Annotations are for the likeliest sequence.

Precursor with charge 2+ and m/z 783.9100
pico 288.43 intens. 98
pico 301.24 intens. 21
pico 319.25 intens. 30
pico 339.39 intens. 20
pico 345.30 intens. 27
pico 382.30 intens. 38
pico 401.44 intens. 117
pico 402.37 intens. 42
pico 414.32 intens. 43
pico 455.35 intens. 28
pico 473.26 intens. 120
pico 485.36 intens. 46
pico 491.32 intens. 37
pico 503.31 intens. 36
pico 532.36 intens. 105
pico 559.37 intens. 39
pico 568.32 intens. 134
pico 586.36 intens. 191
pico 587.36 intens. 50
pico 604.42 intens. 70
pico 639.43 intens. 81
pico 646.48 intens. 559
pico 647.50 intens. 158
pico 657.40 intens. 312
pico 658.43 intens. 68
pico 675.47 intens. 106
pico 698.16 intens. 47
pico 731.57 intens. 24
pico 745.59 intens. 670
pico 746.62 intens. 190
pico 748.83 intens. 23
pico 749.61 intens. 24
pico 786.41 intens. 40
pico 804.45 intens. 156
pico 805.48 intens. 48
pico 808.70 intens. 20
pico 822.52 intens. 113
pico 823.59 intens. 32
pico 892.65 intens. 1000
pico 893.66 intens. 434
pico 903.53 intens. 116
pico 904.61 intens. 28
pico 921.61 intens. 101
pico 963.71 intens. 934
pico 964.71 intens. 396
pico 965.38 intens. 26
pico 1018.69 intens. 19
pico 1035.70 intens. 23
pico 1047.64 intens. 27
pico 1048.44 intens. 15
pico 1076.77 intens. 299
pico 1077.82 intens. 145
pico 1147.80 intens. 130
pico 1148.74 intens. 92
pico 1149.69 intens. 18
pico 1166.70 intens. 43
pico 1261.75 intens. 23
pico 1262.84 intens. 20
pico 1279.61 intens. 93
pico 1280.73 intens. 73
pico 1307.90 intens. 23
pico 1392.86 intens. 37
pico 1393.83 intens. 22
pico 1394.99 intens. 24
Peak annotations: 288.43 (y2+); 401.44 (y3+); 532.36 (y4+); 646.48 (y5+); 745.59 (y6+); 892.65 (y7+); 963.71 (y8+); 1076.77 (y9+); 1147.80 (y10+); 1307.90 (y11+); 1394.99 (y12+); 698.16 (y12++); 491.32 (b5+); 604.42 (b6+); 675.47 (b7+); 822.52 (b8+); 921.61 (b9+); 1035.70 (b10+); 1166.70 (b11+); 1279.61 (b12+); 1392.86 (b13+); 473.26 (b5-H2O+); 586.36 (b6-H2O+); 657.40 (b7-H2O+); 804.45 (b8-H2O+); 903.53 (b9-H2O+); 1018.69 (b10-NH3+); 1261.75 (b12-H2O+); 647.50 (y5+ M+1); 746.62 (y6+ M+1); 805.48 (b8-H2O+ M+1); 823.59 (b8+ M+1); 893.66 (y7+ M+1); 904.61 (b9-H2O+ M+1); 964.71 (y8+ M+1); 1077.82 (y9+ M+1); 1148.74 (y10+ M+1); 1280.73 (b12+ M+1); 1393.83 (b13+ M+1)
Top hit: TASC[Carbamidomethyl]ALAFVNMLLR
Confidence: very high, 99%
Modifications: carbamidomethylation on C4; Explained intensity: 88%; Protein match: Tumor suppressor ARF (Cdkn2a, Q64364); Residues: 35-48; Species: Mus musculus

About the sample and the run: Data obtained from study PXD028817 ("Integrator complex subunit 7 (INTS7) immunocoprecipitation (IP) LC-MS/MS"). In terms of species, the sample is from Mus musculus. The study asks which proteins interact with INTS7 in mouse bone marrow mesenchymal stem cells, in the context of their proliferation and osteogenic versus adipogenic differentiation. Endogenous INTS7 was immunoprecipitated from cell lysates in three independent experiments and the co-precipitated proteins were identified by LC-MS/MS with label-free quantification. Sample details: strain: C57BL/6; material: bone marrow mesenchymal stem cells; treatment: anti-INTS7 immunoprecipitation; medium: mouse BM-MSC complete medium; extract: anti-INTS7 immunoprecipitate, in-gel digest. Digestion of the proteins employed trypsin. MS instrument: LTQ Orbitrap Velos. Fragment m/z values are accurate only to about 0.5.